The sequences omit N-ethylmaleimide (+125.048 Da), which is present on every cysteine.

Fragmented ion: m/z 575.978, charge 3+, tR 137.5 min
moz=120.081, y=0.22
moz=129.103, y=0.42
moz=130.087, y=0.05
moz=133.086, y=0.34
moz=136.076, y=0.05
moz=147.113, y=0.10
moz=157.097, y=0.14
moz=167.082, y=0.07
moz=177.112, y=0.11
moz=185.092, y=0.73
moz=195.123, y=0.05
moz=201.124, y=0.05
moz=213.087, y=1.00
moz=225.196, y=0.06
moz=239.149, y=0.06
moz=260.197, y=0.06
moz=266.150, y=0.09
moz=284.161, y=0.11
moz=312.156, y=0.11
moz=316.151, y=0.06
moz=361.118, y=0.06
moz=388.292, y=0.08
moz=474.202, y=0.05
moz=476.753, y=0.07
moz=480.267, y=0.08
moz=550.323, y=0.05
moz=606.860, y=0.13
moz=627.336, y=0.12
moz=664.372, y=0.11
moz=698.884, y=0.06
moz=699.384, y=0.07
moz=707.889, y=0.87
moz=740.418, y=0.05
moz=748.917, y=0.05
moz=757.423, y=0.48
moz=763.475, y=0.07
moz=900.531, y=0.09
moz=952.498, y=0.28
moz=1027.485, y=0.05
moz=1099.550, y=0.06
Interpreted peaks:
y1 +K	147.113
y2 +I	260.197
y3 +K	388.292
y6 +FLD	763.475
y7 +H	900.531
y9^2 +AQ	550.323
y10^2 +L	606.860
y11^2 +D	664.372
y12^2 +S	707.889
y13^2 +V	757.423
b2 +(+26)-DA	213.087
b3 +V	312.156
y1-H2O	129.103
y1-NH3	130.087
y12-H2O^2	698.884
y13-NH3^2	748.917
a2	185.092
a3	284.161
internal-SDL	316.151
imm(F)	120.081
y12-H2O^2+i	699.384
Proposed sequence: (+26)-DAVSDLAQHFLDKIK (80%)
Observed mass: 1724.912 Da

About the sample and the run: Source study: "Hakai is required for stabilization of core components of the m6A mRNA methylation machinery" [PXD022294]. The sample comes from Drosophila melanogaster. Conditions of this sample: strain: S2R+; material: cells; silac mix: Hakai knockdown (heavy) vs lacZ control knockdown (light), forward. Digestion: trypsin. Peptides were fragmented with HCD and the spectra were recorded on Q Exactive Plus.